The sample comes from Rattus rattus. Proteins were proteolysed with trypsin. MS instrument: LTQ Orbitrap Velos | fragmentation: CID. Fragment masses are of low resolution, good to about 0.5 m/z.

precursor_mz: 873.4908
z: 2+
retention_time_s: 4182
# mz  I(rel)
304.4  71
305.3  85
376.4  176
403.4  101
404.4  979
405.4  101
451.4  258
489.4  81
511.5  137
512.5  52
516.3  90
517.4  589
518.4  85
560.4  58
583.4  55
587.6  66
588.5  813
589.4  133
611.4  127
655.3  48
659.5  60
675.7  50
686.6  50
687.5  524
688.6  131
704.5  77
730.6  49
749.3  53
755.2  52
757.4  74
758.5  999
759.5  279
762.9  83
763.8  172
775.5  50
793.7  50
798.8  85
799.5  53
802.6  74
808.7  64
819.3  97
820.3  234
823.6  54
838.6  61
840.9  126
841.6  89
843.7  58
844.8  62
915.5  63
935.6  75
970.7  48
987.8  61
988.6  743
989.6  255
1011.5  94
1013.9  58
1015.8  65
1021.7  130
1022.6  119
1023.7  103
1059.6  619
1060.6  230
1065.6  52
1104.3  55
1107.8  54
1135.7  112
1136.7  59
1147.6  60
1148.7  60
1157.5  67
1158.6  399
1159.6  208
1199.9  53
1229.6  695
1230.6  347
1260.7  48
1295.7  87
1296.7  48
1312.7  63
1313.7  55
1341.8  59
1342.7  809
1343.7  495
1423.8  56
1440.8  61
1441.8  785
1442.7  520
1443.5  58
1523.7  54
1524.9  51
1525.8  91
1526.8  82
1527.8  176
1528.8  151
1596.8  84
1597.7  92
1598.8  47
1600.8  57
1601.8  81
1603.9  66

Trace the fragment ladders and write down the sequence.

The 2+ precursor at m/z 873.4908 corresponds to a neutral mass of 1744.967 Da.

With water plus a proton (19.018) as the starting point, the y ladder from the C-terminus reads:
y1 451.4: +432.4 = K(+304.21)
y2 611.4: +160.0 = C(+57.02)
y(n) 1059.6: +448.2 = a stretch of undetermined residues
y(n) 1158.6: +99.0 = V
y(n) 1229.6: +71.0 = A
y(n) 1342.7: +113.1 = L/I
Between the last y ion and the whole peptide (MH+): 403.3 = V with the terminal +304.21

b series, read from the N-terminus, beginning at a proton (1.007):
b1 404.4: +403.4 = V with the terminal +304.21
b2 517.4: +113.0 = L/I
b3 588.5: +71.1 = A
b4 687.5: +99.0 = V
b(n) 1135.7: +448.2 = a stretch of undetermined residues
b(n) 1295.7: +160.0 = C(+57.02)
Subtracting water and the last b ion from MH+: 432.3 = K(+304.21)

Together the steps give (itraq8)-VLAV{448.2}C(cam)K(itraq8), with each open stretch written as its mass. Read L as L or I.

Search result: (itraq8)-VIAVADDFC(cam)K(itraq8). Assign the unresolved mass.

The gap of 448.2 is ADDF, calculated 448.159.
The whole peptide comes to 1744.964 Da, against 1744.967 measured.

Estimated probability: 99%
Annotated peaks: y1 451.4, y2 611.4, y6 1059.6, y7 1158.6, y8 1229.6, y9 1342.7, b1 404.4, b2 517.4, b3 588.5, b4 687.5, b8 1135.7, b9 1295.7, a1 376.4, a2 489.4, a3 560.4, a4 659.5, a5 730.6, a8 1107.8, b5 or y3 758.5, y5 or b7 988.6, b1 isotope 405.4, b2 isotope 518.4, b3 isotope 589.4, b4 isotope 688.6, y6 isotope 1060.6, b8 isotope 1136.7, y7 isotope 1159.6, y8 isotope 1230.6, b9 isotope 1296.7, y9 isotope 1343.7